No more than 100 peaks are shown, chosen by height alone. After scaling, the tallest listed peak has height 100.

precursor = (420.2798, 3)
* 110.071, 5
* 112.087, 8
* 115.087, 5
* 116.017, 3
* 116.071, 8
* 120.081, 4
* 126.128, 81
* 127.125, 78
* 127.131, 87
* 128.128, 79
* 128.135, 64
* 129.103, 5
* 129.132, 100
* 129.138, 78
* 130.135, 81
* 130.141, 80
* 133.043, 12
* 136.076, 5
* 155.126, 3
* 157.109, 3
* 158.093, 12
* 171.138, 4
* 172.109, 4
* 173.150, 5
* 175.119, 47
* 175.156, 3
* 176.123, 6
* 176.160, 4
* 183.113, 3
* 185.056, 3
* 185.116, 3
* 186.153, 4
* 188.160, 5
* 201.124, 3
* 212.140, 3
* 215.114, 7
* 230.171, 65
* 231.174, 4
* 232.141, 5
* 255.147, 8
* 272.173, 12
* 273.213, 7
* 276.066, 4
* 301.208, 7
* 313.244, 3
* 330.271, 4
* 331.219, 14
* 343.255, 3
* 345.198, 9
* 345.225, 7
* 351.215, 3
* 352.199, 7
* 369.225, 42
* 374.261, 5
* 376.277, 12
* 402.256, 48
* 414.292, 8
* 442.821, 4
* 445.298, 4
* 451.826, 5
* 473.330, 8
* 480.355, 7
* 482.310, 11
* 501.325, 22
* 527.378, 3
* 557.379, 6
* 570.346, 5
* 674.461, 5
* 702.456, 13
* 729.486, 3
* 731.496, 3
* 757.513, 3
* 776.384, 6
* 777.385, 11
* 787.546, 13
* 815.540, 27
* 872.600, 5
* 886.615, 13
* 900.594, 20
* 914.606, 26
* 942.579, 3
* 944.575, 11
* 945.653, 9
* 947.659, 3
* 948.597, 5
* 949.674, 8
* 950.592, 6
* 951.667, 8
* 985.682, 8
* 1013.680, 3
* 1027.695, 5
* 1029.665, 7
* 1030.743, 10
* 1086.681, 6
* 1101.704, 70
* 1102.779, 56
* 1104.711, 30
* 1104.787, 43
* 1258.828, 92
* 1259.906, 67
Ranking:
- [TMT6plex]-DK[TMT6plex]LVIGR: 99%
Modifications: a TMT 6/10/11-plex tag on the N-terminus and a TMT 6/10/11-plex tag on K2; Elemental formula: C51[13C]8H105N13[15N]2O14; Calculated mass: 1257.8175 Da; Intensity explained: 59%; Bonds covered: 6 of 6; Protein match: Small ribosomal subunit protein bS1m (MRPS28, Q9Y2Q9); Neutral mass: 1257.818 Da
Ion assignments:
112.09: imm R-NH3
126.13: reporter ion
127.13: reporter ion
127.13: reporter ion
128.13: reporter ion
128.14: reporter ion
129.13: reporter ion
129.14: reporter ion
130.14: reporter ion
130.14: reporter ion
157.11: y1-H2O
158.09: y1-NH3
175.12: y1
176.12: y1 isotope
215.11: y2-NH3
230.17: cleaved tag
231.17: cleaved tag isotope
232.14: y2
345.20: b1
345.23: y3
557.38: y5
674.46: a2
702.46: b2
787.55: a3
815.54: b3
886.62: a4
914.61: b4
1027.70: b5
1258.83: precursor

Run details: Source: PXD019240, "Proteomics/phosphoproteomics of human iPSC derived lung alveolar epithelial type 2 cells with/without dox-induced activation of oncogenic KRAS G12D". The sample was obtained from Homo sapiens. Sample details: strain: iPSC line with NKX2-1 GFP and SFTPC tdTomato reporters; material: iPSC-derived alveolar epithelial type 2 cells; genotype: doxycycline-inducible KRAS G12D in AAVS1; extract: whole proteome; tmt mix: doxycycline vs vehicle. Protein digestion was performed with trypsin. Data were collected on Q Exactive HF-X. Charge deconvolution was applied to those fragments whose charge was readable.